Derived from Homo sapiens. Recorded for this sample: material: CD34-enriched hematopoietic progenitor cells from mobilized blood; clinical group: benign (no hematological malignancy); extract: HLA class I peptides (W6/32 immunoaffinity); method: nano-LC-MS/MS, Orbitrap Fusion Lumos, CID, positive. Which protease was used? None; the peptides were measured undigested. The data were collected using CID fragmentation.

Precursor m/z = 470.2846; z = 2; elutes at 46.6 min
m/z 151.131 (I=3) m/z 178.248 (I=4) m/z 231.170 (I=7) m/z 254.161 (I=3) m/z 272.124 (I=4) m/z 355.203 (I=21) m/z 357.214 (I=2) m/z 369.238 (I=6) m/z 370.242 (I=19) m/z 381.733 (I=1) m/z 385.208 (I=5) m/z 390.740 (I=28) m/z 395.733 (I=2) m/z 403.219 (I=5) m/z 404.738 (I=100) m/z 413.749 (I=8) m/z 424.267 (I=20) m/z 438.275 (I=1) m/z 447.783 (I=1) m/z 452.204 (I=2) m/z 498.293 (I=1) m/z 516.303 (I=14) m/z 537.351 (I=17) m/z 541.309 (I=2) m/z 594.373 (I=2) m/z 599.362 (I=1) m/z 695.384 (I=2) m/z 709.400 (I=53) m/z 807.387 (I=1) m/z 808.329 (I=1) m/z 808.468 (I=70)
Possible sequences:
1. RPAVIGDVL - 99%
Calculated monoisotopic mass: 938.5549 Da
Explained intensity: 80%
Backbone bonds with an ion: 6 of 8
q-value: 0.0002
Protein: ATP-dependent RNA helicase DDX50 (DDX50, Q9BQ39)
Position in protein: 374-382
Taxon: Homo sapiens
Order not shown by the fragments: R1-P2, A3-V4
Marked peaks:
m/z 151.131 (I=3) [n/a] m/z 178.248 (I=4) [n/a] m/z 231.170 (I=7) [y2] m/z 254.161 (I=3) [b2] m/z 272.124 (I=4) [internal GDV] m/z 355.203 (I=21) [b7^2] m/z 357.214 (I=2) [n/a] m/z 369.238 (I=6) [n/a] m/z 370.242 (I=19) [n/a] m/z 381.733 (I=1) [n/a] m/z 385.208 (I=5) [y4-18] m/z 390.740 (I=28) [n/a] m/z 395.733 (I=2) [b8-18^2] m/z 403.219 (I=5) [y4] m/z 404.738 (I=100) [b8^2] m/z 413.749 (I=8) [n/a] m/z 424.267 (I=20) [b4] m/z 438.275 (I=1) [n/a] m/z 447.783 (I=1) [n/a] m/z 452.204 (I=2) [n/a] m/z 498.293 (I=1) [y5-18] m/z 516.303 (I=14) [y5] m/z 537.351 (I=17) [b5] m/z 541.309 (I=2) [n/a] m/z 594.373 (I=2) [b6] m/z 599.362 (I=1) [n/a] m/z 695.384 (I=2) [n/a] m/z 709.400 (I=53) [b7] m/z 807.387 (I=1) [n/a] m/z 808.329 (I=1) [n/a] m/z 808.468 (I=70) [b8]